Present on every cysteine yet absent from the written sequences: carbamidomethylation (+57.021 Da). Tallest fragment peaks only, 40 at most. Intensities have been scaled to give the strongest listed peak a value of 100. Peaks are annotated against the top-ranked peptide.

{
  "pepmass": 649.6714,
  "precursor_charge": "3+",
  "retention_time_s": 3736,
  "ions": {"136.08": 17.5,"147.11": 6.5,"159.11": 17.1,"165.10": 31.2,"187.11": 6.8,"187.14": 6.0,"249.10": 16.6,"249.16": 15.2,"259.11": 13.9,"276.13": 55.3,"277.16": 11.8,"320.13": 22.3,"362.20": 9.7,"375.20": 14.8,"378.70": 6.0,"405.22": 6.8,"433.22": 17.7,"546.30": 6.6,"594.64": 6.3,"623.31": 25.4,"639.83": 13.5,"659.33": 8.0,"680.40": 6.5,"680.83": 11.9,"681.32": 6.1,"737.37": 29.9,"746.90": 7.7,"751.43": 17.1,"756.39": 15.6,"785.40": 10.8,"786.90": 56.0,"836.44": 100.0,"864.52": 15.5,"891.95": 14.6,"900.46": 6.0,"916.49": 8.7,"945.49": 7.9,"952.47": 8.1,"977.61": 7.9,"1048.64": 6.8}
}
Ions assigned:
y1 +K 147.11
y4 +AGS 362.20
y7 +PAE 659.33
y8 +P 756.39
y8²⁺ 378.70
y12²⁺ 623.31
y13²⁺ +N[Deamidated] 680.83
y14²⁺ +I 737.37
y15²⁺ +V 786.90
y16²⁺ +V 836.44
y17²⁺ +Q 900.46
b2 +FQ 276.13
b3 +V 375.20
b2-NH3 259.11
REF internal 433.22
Best hit: FQVVIN[Deamidated]GREFPPAEAGSK (0.98)
Modifications: deamidation on N6 | Calculated monoisotopic mass: 1945.9898 Da | Bonds covered: 10 of 17 | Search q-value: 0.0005 | Protein match: Double-stranded RNA-specific adenosine deaminase (ADAR, P55265) | Protein positions: 537-554 | Organism: Homo sapiens | Stretches of unproven order: G7-F10, P12-E14, A15-S17

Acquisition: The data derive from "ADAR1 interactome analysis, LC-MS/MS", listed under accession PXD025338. The sample was obtained from Homo sapiens. Conditions of this sample: strain: HEK-293T; material: cells. The enzyme used for digestion was trypsin. Spectra from Q Exactive, fragmentation method HCD.